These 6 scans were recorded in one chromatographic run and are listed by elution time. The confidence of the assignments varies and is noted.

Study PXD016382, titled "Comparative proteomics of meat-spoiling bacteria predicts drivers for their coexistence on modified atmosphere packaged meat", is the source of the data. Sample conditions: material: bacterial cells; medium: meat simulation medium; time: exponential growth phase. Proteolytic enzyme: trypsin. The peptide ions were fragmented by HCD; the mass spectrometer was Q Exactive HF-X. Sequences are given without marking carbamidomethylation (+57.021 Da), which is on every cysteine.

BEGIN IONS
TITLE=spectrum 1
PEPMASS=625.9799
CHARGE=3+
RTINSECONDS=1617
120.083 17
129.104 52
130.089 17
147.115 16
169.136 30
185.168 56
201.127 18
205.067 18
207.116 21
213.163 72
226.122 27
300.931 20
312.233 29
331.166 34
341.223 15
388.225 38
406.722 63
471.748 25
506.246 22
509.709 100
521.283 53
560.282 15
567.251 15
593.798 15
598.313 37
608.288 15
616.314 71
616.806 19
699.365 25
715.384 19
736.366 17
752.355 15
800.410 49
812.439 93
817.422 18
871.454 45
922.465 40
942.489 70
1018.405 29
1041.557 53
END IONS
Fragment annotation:
- y7++, 406.722
- y5, 616.314
- y6, 715.384
- b14++, 752.355
- y7, 812.439
Call: GTEEKTSETTPVNETPR
Posterior probability: 0.90
Close rivals: none in contention
Elemental formula: C76H126N22O33
Calculated monoisotopic mass: 1874.8858 Da
Mass error: +17.1 ppm
Measured neutral mass: 1874.918 Da

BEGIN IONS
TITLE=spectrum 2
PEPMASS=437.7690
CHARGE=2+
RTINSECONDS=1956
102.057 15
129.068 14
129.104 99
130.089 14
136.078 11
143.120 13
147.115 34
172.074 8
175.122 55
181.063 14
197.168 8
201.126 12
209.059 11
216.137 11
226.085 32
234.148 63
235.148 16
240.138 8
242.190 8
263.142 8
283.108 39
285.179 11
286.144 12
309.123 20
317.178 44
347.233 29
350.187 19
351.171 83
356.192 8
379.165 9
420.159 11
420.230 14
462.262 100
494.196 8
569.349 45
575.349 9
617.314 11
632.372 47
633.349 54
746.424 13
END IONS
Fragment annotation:
- y1, 175.122
- b2, 242.190
- y5-CH4SO++, 285.179
- y5++, 317.178
- y5-CH4SO, 569.349
- y5, 633.349
Call: KLPM(+15.99)LTR
Posterior probability: 0.90
Close rivals: none in contention
Elemental formula: C38H71N11O10S
Calculated monoisotopic mass: 873.5106 Da
Mass error: +14.7 ppm
Measured neutral mass: 873.523 Da
Likely co-fragmented peptide: ENGIDLSK, 2+, precursor 438.23. Ions: y1 147.115, y2 234.148, y3 347.233, y4 462.262, y5 575.349, y6 632.372

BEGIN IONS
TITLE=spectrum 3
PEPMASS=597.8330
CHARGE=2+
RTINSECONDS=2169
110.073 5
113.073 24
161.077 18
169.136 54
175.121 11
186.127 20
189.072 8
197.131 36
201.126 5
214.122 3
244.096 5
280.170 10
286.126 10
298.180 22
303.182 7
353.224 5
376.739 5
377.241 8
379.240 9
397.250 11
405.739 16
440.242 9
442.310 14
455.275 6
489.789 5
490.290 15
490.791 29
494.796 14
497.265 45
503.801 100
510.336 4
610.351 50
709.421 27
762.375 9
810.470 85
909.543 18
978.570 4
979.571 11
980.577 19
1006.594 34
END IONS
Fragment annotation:
- imm(H), 110.073
- a2, 161.077
- PV-CO internal, 169.136
- y1, 175.121
- b2, 189.072
- PV internal, 197.131
- VT internal, 201.126
- PVT-H2O internal, 280.170
- b3, 286.126
- PVT internal, 298.180
- y2, 303.182
- PVTV internal, 397.250
- y7++, 405.739
- y3, 440.242
- y8++, 455.275
- y9-H2O++, 494.796
- y4, 497.265
- y9++, 503.801
- PVTVI internal, 510.336
- y5, 610.351
- y6, 709.421
- y7, 810.470
- y8, 909.543
- y9, 1006.594
Call: GMPVTVIGHQR
Posterior probability: 0.99
Close rivals: none in contention
Elemental formula: C51H87N17O14S
Calculated monoisotopic mass: 1193.6339 Da
Mass error: +14.7 ppm
Measured neutral mass: 1193.651 Da

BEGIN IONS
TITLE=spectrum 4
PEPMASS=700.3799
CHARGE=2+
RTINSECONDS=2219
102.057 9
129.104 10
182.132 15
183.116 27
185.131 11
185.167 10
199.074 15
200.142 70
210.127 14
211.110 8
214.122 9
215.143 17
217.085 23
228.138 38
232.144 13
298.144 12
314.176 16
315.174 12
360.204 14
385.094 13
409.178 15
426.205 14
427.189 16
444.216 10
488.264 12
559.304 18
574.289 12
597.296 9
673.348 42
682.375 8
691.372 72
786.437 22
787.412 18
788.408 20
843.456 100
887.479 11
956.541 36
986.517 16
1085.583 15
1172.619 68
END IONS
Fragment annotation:
- imm(E), 102.057
- SE-H2O internal, 199.074
- a2, 200.142
- b2-H2O, 210.127
- b2-NH3, 211.110
- SE internal, 217.085
- b2, 228.138
- y2, 232.144
- b3-NH3, 298.144
- b3, 315.174
- y3, 360.204
- b4-H2O, 426.205
- b4-NH3, 427.189
- b4, 444.216
- y4, 488.264
- y5, 559.304
- b6-NH3, 597.296
- y6, 673.348
- precursor-H2O++, 691.372
- y7, 786.437
- y8, 843.456
- y9, 956.541
- y10, 1085.583
- y11, 1172.619
Call: QVSELGLNAQQGR
Posterior probability: 0.99
Close rivals: none in contention
Elemental formula: C57H98N20O21
Calculated monoisotopic mass: 1398.7215 Da
Mass error: +16.9 ppm
Measured neutral mass: 1398.745 Da

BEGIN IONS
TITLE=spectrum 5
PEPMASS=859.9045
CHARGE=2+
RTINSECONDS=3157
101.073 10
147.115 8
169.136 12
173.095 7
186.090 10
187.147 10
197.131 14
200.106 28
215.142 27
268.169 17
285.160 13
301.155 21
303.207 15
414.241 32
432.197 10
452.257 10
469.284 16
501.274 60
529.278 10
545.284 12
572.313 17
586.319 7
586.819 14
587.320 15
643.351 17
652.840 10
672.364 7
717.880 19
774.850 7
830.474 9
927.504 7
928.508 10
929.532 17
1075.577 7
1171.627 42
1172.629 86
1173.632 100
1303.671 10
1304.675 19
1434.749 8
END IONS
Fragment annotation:
- y1, 147.115
- b3, 268.169
- y14++, 774.850
Call: LGPVDFAM(+15.99)YAESM(+15.99)GAK
Posterior probability: 0.60
Close rivals: none in contention
Measured neutral mass: 1717.794 Da

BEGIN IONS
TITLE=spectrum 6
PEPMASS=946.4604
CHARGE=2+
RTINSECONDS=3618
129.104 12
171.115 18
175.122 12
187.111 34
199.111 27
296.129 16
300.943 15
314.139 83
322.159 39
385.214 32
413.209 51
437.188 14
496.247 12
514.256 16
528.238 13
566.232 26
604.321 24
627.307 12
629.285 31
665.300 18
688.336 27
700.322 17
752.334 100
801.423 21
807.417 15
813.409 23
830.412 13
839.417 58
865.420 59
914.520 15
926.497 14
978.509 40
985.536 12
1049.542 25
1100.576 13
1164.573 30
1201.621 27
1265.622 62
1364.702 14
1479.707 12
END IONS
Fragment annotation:
- PT-CO internal, 171.115
- y1, 175.122
- a2, 187.111
- PT internal, 199.111
- PTD-H2O internal, 296.129
- PTD internal, 314.139
- y2, 322.159
- a4, 385.214
- b4, 413.209
- y3, 437.188
- PTDVT internal, 514.256
- b5, 528.238
- y4, 566.232
- b6, 627.307
- PTDVTD internal, 629.285
- y5, 665.300
- y6-CH4SO, 688.336
- y6, 752.334
- y7-CH4SO, 801.423
- y15-CH4SO++, 807.417
- y15-H2O++, 830.412
- y15++, 839.417
- y7, 865.420
- y8, 978.509
- y9, 1049.542
- y10-CH4SO, 1100.576
- y10, 1164.573
- y11-CH4SO, 1201.621
- y11, 1265.622
- y12, 1364.702
- y13, 1479.707
Call: DVPTDVTDALISVEDM(+15.99)R
Posterior probability: 0.90
Close rivals: none in contention
Elemental formula: C78H130N20O32S
Calculated monoisotopic mass: 1890.8881 Da
Mass error: +9.6 ppm
Measured neutral mass: 1890.906 Da